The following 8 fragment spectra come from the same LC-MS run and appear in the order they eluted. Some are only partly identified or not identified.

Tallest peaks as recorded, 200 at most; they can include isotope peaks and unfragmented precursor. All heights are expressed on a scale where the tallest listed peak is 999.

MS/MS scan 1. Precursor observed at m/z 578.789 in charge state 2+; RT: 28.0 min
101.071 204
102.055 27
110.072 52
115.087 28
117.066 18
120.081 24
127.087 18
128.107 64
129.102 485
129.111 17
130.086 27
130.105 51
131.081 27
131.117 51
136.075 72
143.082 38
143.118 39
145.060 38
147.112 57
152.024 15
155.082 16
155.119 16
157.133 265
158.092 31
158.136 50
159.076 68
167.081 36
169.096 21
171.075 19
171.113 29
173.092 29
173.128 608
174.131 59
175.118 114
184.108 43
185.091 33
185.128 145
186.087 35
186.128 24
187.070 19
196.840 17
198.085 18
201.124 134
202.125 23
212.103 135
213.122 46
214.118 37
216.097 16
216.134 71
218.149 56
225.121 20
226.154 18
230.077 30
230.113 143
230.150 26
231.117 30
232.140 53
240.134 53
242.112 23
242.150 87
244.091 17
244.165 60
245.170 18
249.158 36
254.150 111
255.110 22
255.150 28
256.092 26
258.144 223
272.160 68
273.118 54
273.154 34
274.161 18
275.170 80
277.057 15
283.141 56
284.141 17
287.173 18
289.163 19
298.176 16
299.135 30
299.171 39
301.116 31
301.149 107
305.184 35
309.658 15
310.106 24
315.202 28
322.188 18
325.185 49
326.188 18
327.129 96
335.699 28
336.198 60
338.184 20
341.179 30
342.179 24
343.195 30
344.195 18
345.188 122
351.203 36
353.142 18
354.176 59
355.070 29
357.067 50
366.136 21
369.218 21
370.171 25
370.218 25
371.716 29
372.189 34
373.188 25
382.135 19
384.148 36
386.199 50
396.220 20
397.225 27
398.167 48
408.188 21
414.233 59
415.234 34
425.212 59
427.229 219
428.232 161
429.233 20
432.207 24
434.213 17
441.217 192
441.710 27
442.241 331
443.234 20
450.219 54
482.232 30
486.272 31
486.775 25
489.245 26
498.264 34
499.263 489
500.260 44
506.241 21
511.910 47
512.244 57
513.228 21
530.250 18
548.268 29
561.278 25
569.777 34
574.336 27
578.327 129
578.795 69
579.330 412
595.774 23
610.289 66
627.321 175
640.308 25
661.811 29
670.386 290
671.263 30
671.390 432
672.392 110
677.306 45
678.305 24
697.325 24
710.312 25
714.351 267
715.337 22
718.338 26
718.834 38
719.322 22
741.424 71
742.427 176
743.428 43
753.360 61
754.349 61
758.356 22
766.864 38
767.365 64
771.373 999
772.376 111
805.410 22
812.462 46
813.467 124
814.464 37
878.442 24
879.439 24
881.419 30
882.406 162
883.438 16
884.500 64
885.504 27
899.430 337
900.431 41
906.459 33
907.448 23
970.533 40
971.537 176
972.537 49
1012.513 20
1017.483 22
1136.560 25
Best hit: SGLQGSQGPP[Oxidation]GR
Match probability: 0.75
Matched peaks:
mz,ion
175.118,y1
232.140,y2
345.188,y3
442.241,y4
499.263,y5
627.321,y6
714.351,y7
771.373,y8
899.430,y9
450.219,y9++
1012.513,y10
145.060,b2
258.144,b3
386.199,b4
530.250,b6
715.337,b8
158.092,y1-NH3
482.232,y5-NH3
610.289,y6-NH3
753.360,y8-H2O
754.349,y8-NH3
881.419,y9-H2O
882.406,y9-NH3
441.217,y9-H2O++
441.710,y9-NH3++
240.134,b3-H2O
425.212,b5-H2O
512.244,b6-H2O
513.228,b6-NH3
640.308,b7-H2O
697.325,b8-H2O
117.066,a2
230.150,a3
569.777,p-H2O++
255.110,internal QGS-H2O
273.118,internal QGS
283.141,internal QGP
299.171,internal GLQ
370.171,internal SQGP
101.071,immonium Q
284.141,internal QGP isotope
772.376,y8 isotope
900.431,y9 isotope

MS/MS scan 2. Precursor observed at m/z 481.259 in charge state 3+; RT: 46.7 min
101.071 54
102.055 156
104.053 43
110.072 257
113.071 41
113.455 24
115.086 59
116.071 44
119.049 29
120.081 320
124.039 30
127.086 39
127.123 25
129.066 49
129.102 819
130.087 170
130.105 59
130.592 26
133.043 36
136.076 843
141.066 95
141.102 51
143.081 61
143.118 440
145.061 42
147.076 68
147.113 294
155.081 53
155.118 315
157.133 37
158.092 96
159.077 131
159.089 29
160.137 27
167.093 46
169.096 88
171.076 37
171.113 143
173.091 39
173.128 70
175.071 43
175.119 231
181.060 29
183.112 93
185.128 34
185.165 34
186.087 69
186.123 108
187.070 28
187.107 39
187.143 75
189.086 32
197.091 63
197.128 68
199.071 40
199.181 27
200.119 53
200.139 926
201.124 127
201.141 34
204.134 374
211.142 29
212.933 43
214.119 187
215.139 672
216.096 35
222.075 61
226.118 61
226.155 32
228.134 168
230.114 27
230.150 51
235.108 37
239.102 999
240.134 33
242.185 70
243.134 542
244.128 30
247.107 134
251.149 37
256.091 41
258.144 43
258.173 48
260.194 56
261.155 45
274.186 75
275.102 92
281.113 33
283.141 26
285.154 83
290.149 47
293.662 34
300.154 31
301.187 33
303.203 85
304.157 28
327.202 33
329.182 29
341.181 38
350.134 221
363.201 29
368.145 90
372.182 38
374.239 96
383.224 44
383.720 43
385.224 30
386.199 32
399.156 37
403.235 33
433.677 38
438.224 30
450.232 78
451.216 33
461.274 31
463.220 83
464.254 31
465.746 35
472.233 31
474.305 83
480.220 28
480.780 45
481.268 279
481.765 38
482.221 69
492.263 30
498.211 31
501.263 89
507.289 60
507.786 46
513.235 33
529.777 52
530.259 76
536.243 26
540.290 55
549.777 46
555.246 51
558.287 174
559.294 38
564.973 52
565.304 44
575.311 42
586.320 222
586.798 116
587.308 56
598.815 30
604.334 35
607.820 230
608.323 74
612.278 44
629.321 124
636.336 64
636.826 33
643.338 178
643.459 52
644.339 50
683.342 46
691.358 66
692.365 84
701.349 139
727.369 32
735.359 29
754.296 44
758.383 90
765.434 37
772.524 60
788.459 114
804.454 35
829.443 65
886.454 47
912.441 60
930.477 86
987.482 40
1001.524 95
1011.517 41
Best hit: none found

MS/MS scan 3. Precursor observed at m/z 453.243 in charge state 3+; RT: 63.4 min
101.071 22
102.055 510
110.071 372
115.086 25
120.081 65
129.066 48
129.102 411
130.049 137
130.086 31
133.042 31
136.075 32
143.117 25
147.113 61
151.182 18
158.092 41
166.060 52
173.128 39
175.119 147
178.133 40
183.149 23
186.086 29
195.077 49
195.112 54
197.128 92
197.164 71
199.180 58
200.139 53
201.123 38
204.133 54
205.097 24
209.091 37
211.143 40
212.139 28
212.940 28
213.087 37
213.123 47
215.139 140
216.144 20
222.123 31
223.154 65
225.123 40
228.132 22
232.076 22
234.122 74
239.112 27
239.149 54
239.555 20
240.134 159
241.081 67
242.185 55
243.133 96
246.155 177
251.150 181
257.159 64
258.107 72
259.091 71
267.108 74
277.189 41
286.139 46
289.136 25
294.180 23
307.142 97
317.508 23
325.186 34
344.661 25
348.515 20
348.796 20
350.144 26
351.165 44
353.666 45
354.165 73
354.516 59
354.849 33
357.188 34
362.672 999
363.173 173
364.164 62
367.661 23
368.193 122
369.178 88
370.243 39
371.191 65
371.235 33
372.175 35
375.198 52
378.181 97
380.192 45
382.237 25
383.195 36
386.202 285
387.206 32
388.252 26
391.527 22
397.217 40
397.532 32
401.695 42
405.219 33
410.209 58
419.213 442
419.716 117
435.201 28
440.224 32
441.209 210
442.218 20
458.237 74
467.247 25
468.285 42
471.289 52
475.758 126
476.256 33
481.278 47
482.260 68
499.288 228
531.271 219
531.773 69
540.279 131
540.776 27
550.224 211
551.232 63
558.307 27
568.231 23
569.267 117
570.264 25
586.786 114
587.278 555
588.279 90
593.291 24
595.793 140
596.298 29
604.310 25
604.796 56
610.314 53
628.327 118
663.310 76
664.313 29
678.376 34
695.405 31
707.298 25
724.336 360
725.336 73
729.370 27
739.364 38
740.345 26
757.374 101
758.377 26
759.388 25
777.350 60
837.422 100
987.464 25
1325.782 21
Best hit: LKEPLNLD[Carbamidomethyl]AC[Carbamidomethyl]K
Match probability: 0.40
Matched peaks:
mz,ion
147.113,y1
307.142,y2
378.181,y3
550.224,y4
663.310,y5
777.350,y6
242.185,b2
371.235,b3
468.285,b4
695.405,b6
129.102,y1-H2O
130.086,y1-NH3
267.108,y4-NH3++
678.376,b6-NH3
482.260,b8-NH3++
102.055,immonium E
133.042,immonium C(cam)
551.232,y4 isotope
664.313,y5 isotope

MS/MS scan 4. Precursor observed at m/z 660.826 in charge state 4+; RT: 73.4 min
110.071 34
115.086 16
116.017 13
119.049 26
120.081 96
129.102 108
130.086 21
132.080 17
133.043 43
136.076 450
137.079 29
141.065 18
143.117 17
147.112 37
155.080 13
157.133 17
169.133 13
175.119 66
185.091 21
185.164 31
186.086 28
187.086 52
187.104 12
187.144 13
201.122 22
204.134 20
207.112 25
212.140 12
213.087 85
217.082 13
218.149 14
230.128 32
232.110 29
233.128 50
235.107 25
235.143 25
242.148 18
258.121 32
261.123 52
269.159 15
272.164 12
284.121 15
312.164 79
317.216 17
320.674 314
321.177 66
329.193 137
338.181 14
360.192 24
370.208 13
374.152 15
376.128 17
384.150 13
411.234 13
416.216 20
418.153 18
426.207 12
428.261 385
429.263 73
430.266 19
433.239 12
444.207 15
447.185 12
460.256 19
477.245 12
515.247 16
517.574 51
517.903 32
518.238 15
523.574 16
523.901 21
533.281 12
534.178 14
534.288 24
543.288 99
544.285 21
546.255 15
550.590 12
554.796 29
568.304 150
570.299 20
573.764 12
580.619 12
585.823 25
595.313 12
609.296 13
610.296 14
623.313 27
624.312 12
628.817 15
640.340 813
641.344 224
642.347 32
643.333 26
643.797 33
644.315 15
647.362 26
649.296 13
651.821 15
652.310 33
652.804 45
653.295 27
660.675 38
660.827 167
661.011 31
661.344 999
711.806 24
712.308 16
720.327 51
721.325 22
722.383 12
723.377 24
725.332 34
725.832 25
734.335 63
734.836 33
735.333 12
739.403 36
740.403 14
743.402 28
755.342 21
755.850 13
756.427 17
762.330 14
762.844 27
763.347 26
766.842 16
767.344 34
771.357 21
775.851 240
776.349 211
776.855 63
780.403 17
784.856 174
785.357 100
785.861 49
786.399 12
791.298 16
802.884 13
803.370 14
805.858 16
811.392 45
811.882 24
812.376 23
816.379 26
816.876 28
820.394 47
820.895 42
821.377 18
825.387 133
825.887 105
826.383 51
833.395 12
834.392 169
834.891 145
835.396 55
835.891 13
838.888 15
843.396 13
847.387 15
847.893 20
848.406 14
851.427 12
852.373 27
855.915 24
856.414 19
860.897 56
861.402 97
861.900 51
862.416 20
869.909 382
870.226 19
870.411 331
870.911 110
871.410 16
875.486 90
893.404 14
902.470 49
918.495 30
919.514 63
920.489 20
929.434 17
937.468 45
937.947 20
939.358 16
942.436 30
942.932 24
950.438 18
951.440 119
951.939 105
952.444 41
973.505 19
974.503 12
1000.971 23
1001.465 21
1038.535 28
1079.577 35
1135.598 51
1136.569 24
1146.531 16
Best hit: KTHIQDNH[Carbamidomethyl]DGTYTVAYVPDVPGR
Match probability: 0.40
Other candidates: KTHIQDNHD[Carbamidomethyl]GTYTVAYVPDVPGR, probability 0.15; KTH[Carbamidomethyl]IQDNHDGTYTVAYVPDVPGR, probability 0.10
The site of the modification is ambiguous.
Matched peaks (top candidate):
mz,ion
175.119,y1
329.193,y3
428.261,y4
543.288,y5
640.340,y6
320.674,y6++
739.403,y7
370.208,y7++
902.470,y8
973.505,y9
723.377,b6
1146.531,b9
573.764,b9++
652.804,b11++
734.335,b12++
784.856,b13++
523.574,b13+++
834.392,b14++
869.909,b15++
951.440,b16++
1000.971,b17++
312.164,y3-NH3
411.234,y4-NH3
623.313,y6-NH3
722.383,y7-NH3
212.140,b2-H2O
820.394,b7-NH3
643.797,b11-H2O++
725.332,b12-H2O++
775.851,b13-H2O++
825.387,b14-H2O++
860.897,b15-H2O++
861.402,b15-NH3++
942.436,b16-H2O++
660.827,p++++
155.080,internal PG
185.091,internal PD-CO
201.122,internal TV
207.112,internal AY-CO
213.087,internal PD
235.107,internal AY
242.148,internal IQ
360.192,internal YVP
110.071,immonium H
136.076,immonium Y
137.079,immonium Y isotope
321.177,y6++ isotope
429.263,y4 isotope
430.266,y4 2nd isotope
624.312,y6-NH3 isotope
641.344,y6 isotope
642.347,y6 2nd isotope
725.832,b12-H2O++ isotope
734.836,b12++ isotope
735.333,b12++ 2nd isotope
740.403,y7 isotope
776.349,b13-H2O++ isotope
776.855,b13-H2O++ 2nd isotope
785.357,b13++ isotope
785.861,b13++ 2nd isotope
825.887,b14-H2O++ isotope
826.383,b14-H2O++ 2nd isotope
834.891,b14++ isotope
835.396,b14++ 2nd isotope
835.891,b14++ 3rd isotope
861.900,b15-NH3++ isotope
870.411,b15++ isotope
870.911,b15++ 2nd isotope
871.410,b15++ 3rd isotope
942.932,b16-H2O++ isotope
951.939,b16++ isotope
952.444,b16++ 2nd isotope
974.503,y9 isotope
1001.465,b17++ isotope

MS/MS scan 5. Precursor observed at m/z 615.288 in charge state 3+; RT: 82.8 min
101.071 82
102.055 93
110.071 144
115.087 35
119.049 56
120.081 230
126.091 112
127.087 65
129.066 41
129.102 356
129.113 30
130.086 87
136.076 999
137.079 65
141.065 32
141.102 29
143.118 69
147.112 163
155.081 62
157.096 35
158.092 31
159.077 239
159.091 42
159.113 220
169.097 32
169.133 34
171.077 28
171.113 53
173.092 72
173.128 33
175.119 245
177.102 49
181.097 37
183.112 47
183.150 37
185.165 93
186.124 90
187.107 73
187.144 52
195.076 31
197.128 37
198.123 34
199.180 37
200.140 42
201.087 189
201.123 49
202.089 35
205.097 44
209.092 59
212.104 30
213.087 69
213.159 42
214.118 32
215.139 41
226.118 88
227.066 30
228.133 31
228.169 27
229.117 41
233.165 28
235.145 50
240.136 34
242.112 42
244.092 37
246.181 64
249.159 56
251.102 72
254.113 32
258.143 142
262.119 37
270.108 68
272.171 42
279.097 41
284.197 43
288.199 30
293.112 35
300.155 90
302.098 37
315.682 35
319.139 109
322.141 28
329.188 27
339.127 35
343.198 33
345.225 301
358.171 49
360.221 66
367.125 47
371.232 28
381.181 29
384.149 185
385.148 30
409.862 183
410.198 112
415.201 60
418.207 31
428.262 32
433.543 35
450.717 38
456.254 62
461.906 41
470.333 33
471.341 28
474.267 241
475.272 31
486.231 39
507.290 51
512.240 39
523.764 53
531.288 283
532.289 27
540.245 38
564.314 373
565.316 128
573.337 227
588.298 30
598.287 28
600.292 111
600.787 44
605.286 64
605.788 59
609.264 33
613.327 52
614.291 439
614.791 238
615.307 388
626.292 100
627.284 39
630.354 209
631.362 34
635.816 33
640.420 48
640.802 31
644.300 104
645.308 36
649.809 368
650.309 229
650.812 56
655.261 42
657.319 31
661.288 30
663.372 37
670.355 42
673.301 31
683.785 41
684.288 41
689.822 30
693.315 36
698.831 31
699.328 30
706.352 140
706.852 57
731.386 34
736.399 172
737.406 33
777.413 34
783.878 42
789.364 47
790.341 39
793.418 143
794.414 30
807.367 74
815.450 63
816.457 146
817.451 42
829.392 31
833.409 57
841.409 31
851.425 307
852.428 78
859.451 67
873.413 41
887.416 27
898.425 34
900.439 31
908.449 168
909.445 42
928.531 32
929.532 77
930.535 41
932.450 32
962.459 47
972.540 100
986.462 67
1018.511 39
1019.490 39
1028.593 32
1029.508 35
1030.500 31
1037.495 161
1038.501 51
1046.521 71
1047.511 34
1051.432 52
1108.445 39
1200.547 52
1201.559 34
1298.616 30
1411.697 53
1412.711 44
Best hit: NKDQGTYE[Carbamidomethyl]DYVEGLR
Match probability: 0.30
Other candidates: NKDQGTYEDYVE[Carbamidomethyl]GLR, probability 0.25; NKDQGTYED[Carbamidomethyl]YVEGLR, probability 0.15
The site of the modification is ambiguous.
Matched peaks (top candidate):
mz,ion
175.119,y1
345.225,y3
474.267,y4
573.337,y5
736.399,y6
851.425,y7
1037.495,y8
1200.547,y9
358.171,b3
486.231,b4
644.300,b6
807.367,b7
1108.445,b9
158.092,y1-NH3
456.254,y4-H2O
833.409,y7-H2O
226.118,b2-NH3
171.077,b3-NH3++
626.292,b6-H2O
790.341,b7-NH3
300.155,internal EGL
322.141,internal GTY
101.071,immonium Q
102.055,immonium E
129.113,immonium R
136.076,immonium Y
137.079,immonium Y isotope
475.272,y4 isotope
645.308,b6 isotope
737.406,y6 isotope
852.428,y7 isotope
1038.501,y8 isotope
1201.559,y9 isotope

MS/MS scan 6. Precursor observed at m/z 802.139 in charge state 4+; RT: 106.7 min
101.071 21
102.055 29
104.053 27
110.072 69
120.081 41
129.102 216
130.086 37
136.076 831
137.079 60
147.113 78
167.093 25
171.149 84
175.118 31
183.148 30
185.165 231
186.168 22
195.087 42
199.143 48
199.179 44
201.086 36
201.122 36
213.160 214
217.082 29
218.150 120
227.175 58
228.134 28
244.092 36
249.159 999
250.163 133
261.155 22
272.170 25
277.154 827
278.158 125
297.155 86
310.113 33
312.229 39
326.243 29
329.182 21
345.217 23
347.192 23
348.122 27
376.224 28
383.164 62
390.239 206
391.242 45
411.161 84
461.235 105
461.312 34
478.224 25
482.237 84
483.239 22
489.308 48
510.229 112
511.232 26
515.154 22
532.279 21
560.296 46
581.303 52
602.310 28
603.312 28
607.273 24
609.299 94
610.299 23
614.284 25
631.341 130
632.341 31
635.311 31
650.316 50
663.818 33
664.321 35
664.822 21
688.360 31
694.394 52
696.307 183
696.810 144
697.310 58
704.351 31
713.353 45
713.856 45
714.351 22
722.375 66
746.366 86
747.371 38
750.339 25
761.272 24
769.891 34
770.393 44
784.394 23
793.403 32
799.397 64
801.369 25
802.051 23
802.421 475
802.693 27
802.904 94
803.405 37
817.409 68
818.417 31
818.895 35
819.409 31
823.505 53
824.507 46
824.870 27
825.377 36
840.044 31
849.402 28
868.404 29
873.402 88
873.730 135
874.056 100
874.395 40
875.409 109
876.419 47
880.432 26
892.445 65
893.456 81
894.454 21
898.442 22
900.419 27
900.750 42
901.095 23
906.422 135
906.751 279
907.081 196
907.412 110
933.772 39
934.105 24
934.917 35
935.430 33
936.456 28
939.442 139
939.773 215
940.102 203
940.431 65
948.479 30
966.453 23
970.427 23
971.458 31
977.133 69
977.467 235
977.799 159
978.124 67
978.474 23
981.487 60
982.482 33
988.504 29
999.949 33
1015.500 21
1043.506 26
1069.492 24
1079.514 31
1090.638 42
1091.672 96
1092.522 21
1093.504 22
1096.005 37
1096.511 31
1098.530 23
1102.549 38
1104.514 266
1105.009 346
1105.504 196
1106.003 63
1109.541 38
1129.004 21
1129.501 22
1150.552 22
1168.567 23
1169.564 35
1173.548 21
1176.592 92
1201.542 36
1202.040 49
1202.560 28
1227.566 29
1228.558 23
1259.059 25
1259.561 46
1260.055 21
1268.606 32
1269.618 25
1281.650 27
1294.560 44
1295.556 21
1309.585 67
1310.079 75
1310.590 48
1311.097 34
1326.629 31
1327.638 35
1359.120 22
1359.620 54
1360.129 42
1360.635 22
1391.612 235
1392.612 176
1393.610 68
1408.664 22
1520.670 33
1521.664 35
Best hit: no confident match

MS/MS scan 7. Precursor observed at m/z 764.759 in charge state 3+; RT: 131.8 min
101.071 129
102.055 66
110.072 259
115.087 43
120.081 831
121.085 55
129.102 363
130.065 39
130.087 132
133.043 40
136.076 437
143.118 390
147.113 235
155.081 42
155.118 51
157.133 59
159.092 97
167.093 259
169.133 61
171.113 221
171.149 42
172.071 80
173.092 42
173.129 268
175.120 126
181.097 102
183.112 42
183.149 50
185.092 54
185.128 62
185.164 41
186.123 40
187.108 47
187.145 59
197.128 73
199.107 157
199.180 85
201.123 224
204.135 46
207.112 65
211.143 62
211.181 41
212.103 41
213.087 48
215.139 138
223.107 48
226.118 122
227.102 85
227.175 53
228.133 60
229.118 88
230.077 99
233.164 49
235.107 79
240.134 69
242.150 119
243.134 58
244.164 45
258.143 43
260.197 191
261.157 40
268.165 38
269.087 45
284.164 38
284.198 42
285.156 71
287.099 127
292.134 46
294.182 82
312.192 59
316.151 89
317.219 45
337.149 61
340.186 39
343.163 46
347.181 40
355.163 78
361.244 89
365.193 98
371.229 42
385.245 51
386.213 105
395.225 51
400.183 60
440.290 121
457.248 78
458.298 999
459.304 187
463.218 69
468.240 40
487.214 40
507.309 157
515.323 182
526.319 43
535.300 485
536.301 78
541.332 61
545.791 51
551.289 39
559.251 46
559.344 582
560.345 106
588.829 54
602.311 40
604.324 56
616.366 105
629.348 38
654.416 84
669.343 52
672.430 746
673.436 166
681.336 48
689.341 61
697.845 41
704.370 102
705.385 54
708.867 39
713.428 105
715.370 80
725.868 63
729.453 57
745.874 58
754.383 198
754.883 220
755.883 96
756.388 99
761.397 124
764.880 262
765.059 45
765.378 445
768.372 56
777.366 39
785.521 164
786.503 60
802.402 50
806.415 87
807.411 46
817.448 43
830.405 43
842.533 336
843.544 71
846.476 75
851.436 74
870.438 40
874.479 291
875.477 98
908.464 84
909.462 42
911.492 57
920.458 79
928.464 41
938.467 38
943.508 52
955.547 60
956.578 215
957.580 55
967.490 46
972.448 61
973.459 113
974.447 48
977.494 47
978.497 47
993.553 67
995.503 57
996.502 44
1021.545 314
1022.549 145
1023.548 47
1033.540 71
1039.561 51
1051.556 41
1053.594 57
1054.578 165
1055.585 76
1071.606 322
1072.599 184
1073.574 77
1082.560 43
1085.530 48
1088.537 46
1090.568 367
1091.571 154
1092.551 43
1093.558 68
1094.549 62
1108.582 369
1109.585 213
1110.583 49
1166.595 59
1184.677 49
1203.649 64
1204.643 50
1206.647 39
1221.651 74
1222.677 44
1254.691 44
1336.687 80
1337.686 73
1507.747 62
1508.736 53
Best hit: GIAVH[Carbamidomethyl]PELFSIDNGLLTPTLK
Match probability: 0.70
Matched peaks:
mz,ion
147.113,y1
260.197,y2
361.244,y3
458.298,y4
559.344,y5
672.430,y6
785.521,y7
842.533,y8
956.578,y9
1071.606,y10
1184.677,y11
171.113,b2
242.150,b3
535.300,b5
761.397,b7
874.479,b8
1021.545,b9
1108.582,b10
1221.651,b11
1336.687,b12
725.868,b13++
1507.747,b14
754.383,b14++
1073.574,b20++
129.102,y1-H2O
130.087,y1-NH3
440.290,y4-H2O
541.332,y5-H2O
654.416,y6-H2O
1053.594,y10-H2O
1054.578,y10-NH3
1254.691,y12-NH3
1090.568,b10-H2O
545.791,b10-H2O++
1203.649,b11-H2O
745.874,b14-NH3++
802.402,b15-NH3++
143.118,a2
993.553,a9
157.133,internal IA-CO
172.071,internal NG
173.129,internal SI-CO
181.097,internal TP-H2O
183.112,internal SI-H2O
185.128,internal IA
187.145,internal LT-CO
197.128,internal LT-H2O
199.107,internal TP
199.180,internal LL-CO
201.123,internal SI
207.112,internal FS-CO
215.139,internal LT
227.102,internal PE
227.175,internal LL
229.118,internal ID
230.077,internal DN
233.164,internal LF-CO
235.107,internal FS
243.134,internal EL
261.157,internal LF
284.198,internal IAV
285.156,internal NGL
287.099,internal DNG
294.182,internal LTP-H2O
312.192,internal LTP
316.151,internal SID
340.186,internal PEL
343.163,internal IDN
365.193,internal AVH[Carbamidomethyl]
385.245,internal GLLT
400.183,internal IDNG
463.218,internal FSID
102.055,immonium E
110.072,immonium H
120.081,immonium F
121.085,immonium F isotope
459.304,y4 isotope
536.301,b5 isotope
560.345,y5 isotope
673.436,y6 isotope
754.883,b14++ isotope
843.544,y8 isotope
875.477,b8 isotope
957.580,y9 isotope
1022.549,b9 isotope
1023.548,b9 2nd isotope
1055.585,y10-NH3 isotope
1091.571,b10-H2O isotope
1109.585,b10 isotope
1110.583,b10 2nd isotope
1204.643,b11-H2O isotope
1337.686,b12 isotope

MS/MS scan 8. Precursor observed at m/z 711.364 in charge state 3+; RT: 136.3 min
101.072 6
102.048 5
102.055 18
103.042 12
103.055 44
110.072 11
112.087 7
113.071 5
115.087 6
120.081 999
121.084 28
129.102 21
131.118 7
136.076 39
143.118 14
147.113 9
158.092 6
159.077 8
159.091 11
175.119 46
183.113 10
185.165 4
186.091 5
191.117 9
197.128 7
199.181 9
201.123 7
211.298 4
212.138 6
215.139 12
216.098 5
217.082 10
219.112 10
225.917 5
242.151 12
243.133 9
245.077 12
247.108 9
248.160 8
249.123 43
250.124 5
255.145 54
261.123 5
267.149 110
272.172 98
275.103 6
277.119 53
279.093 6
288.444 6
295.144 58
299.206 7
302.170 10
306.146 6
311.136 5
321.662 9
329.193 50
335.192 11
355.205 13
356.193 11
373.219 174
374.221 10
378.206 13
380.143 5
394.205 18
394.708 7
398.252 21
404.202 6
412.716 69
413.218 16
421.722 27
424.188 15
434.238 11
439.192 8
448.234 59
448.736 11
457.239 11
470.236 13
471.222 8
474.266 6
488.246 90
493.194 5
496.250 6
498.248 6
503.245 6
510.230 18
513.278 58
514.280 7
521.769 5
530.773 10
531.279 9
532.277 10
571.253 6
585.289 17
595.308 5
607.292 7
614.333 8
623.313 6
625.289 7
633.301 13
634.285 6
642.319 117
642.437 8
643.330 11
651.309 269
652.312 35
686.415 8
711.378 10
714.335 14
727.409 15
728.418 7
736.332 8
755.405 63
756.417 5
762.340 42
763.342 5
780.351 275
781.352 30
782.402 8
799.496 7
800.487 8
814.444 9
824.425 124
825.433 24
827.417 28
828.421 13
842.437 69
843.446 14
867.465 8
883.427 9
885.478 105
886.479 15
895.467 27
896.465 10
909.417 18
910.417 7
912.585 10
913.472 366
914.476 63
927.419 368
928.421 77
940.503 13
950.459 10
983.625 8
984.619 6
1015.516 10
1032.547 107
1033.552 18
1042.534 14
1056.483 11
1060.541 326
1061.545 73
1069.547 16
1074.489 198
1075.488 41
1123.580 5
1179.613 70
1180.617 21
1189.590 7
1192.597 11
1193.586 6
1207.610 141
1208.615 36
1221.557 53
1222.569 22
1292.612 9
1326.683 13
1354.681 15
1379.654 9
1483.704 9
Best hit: [Carbamidomethyl]-LKDFEPYLEILESYSTK
Match probability: 0.25
Matched peaks:
mz,ion
147.113,y1
248.160,y2
335.192,y3
585.289,y5
714.335,y6
827.417,y7
940.503,y8
1069.547,y9
299.206,b2
394.205,b6++
950.459,b7
532.277,b8++
1192.597,b9
129.102,y1-H2O
143.118,a1
102.055,immonium E
120.081,immonium F
136.076,immonium Y
121.084,immonium F isotope
394.708,b6++ isotope
828.421,y7 isotope

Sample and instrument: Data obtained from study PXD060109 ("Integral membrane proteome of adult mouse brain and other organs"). Sample from Mus musculus. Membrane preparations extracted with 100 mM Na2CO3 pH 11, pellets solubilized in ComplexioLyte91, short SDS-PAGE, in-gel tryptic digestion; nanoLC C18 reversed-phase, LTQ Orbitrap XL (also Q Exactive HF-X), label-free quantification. Recorded for this sample: genotype: wild type; material: bladder; extract: integral membrane fraction (carbonate-extracted); time: adult. The protease used was trypsin.